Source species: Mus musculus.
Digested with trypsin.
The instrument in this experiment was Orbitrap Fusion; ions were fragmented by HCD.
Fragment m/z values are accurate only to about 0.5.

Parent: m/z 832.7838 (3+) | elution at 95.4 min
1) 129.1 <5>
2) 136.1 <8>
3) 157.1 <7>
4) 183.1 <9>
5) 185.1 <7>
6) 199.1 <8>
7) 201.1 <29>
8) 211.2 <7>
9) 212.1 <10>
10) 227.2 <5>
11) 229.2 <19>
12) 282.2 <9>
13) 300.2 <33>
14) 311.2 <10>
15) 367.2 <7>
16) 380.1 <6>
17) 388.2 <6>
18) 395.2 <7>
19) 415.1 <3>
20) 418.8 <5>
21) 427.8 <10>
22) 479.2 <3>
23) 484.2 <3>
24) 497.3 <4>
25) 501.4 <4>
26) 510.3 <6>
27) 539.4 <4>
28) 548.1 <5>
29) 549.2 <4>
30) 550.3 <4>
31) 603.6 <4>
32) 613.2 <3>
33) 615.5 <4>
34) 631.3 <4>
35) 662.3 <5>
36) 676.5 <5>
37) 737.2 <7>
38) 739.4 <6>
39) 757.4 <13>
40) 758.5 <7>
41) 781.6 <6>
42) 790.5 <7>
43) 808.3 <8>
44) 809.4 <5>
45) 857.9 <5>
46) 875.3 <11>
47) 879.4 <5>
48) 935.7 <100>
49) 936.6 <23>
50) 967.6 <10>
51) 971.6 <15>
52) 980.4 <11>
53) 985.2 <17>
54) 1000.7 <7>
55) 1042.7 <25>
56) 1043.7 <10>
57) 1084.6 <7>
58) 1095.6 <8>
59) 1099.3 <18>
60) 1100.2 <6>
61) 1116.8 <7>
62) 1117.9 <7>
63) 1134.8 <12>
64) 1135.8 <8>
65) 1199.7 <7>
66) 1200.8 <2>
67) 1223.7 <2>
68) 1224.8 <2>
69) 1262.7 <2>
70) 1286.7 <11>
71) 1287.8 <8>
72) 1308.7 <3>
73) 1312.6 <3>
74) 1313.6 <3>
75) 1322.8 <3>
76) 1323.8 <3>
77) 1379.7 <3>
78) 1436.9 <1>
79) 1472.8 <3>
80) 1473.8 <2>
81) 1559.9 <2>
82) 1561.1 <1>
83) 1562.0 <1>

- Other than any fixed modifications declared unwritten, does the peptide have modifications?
  No modifications to list.

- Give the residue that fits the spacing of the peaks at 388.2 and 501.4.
  The gap equals 113.2 and corresponds to leucine or isoleucine (L/I), which has a residue mass of 113.1.

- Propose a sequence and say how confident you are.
  EVAIDVPNVSWSDIGGLENIKLK - very high, 99%

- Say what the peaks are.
  129.1: y1-H2O+
201.1: a2+
211.2: b2-H2O+
212.1: b2-NH3+
229.2: b2+
282.2: b3-H2O+
300.2: b3+
388.2: y3+
501.4: y4+
510.3: b5-H2O+
615.5: y5+
935.7: y17++
971.6: y9+
985.2: y18++
1042.7: y19++
1084.6: y10+
1099.3: y20++
1134.8: y21++
1199.7: y11+
1200.8: y11+ isotope
1286.7: y12+
1287.8: y12+ isotope
1472.8: y13+
1473.8: y13+ isotope
1559.9: y14+
1561.1: y14+ isotope

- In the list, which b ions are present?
  b2 and b3.

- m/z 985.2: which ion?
  m/z 985.2 is identified as y18++, representing the last 18 residues (VPNVSWSDIGGLENIKLK), charge 2+.

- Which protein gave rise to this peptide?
  ATPase family gene 2 protein homolog A (Afg2a, Q3UMC0), residues 616 to 638.